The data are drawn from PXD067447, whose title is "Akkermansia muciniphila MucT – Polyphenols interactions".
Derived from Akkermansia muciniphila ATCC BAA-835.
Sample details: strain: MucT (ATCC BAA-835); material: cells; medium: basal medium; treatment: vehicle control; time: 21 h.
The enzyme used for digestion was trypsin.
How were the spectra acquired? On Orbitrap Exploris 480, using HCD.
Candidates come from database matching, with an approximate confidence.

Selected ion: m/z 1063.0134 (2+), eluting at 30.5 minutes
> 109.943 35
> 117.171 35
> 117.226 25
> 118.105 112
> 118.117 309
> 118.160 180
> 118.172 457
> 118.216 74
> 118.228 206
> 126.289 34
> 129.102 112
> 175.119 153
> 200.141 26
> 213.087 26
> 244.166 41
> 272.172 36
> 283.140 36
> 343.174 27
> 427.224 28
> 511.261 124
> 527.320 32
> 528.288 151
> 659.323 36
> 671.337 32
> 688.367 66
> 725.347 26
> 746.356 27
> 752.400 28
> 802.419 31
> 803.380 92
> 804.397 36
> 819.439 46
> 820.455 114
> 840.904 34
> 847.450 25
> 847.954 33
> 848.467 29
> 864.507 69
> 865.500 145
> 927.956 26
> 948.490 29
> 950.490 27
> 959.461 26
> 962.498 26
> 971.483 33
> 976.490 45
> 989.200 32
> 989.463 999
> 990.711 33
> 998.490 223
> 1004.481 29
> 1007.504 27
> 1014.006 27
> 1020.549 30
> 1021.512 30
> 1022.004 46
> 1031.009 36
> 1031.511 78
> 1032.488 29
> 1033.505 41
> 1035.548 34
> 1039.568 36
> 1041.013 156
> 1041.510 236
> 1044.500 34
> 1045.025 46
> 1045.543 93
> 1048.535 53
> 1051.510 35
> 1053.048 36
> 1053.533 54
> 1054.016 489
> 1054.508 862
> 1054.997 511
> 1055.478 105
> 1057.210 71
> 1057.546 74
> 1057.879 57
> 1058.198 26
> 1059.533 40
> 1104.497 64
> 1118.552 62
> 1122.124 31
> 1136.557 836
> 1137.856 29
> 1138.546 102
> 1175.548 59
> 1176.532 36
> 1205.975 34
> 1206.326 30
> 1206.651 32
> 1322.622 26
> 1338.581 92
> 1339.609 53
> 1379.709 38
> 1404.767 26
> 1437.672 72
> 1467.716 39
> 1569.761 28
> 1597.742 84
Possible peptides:
* ETLTSRVYADWGSMPANAR (confidence 0.99)
Monoisotopic mass: 2124.0058 Da | Error: +3.0 ppm | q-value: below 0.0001 | Source protein: Uncharacterized protein (Amuc_1656, B2UM31) | Residues: 68-86 | Neutral mass: 2124.012 Da | Residues the ladder does not order: T2-T4, S5-R6, P15-A18
Explained peaks: 175.119 (y(1)); 528.288 (y(5)); 659.323 (y(6)); 746.356 (y(7)); 803.380 (y(8)); 989.463 (y(9)); 1104.497 (y(10)); 1175.548 (y(11)); 1338.581 (y(12)); 1437.672 (y(13)); 840.904 (y(15)^2); 998.490 (y(18)^2); 688.367 (b(6)); 950.490 (b(8)); 1021.512 (b(9)); 511.261 (b(9)^2); 1136.557 (b(10)); 1322.622 (b(11)); 1597.742 (b(14)); 343.174 (y(3)-NH3); 213.087 (b(2)-H2O); 427.224 (b(4)-H2O); 671.337 (b(6)-NH3); 1118.552 (b(10)-H2O); 725.347 (b(13)-NH3^2); 1054.016 (p-H2O^2); 1054.508 (p-NH3^2); 283.140 (internal-PAN)